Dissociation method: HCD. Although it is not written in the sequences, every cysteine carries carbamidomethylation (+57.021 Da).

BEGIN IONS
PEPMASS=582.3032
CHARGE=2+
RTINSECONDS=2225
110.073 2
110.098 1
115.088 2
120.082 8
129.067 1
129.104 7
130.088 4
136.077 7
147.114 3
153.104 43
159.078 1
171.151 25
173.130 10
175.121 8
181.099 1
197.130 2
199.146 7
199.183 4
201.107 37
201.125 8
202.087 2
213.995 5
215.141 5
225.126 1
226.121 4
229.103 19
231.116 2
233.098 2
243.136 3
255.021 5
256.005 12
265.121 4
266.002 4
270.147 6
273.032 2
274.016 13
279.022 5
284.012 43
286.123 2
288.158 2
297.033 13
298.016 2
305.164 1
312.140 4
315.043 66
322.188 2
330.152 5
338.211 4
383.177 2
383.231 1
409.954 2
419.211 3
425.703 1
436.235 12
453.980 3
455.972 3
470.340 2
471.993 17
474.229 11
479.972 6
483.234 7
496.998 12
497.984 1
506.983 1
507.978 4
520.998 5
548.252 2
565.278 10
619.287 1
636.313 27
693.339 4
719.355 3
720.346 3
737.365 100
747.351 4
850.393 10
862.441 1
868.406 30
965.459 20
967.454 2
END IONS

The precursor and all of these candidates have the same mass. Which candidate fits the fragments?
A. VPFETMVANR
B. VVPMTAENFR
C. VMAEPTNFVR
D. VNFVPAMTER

B (VVPMTAENFR).

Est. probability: 0.99
Identified fragments: 737.365 is y6 | 868.406 is y7 | 636.313 is y5 | 171.151 is a2 | 965.459 is y8 | 436.235 is y3 | 474.229 is y8-H2O(2+) | 850.393 is y7-H2O | 565.278 is y4 | 175.121 is y1 | 120.082 is Imm-F | 483.234 is y8(2+) | 199.146 is b2 | 330.152 is internal PMT | 312.140 is internal PMT-H2O | 719.355 is y6-H2O | 419.211 is y3-NH3 | 322.188 is y2 | 548.252 is y4-NH3 | 305.164 is y2-NH3 | 619.287 is y5-NH3 | 425.703 is y7-H2O(2+)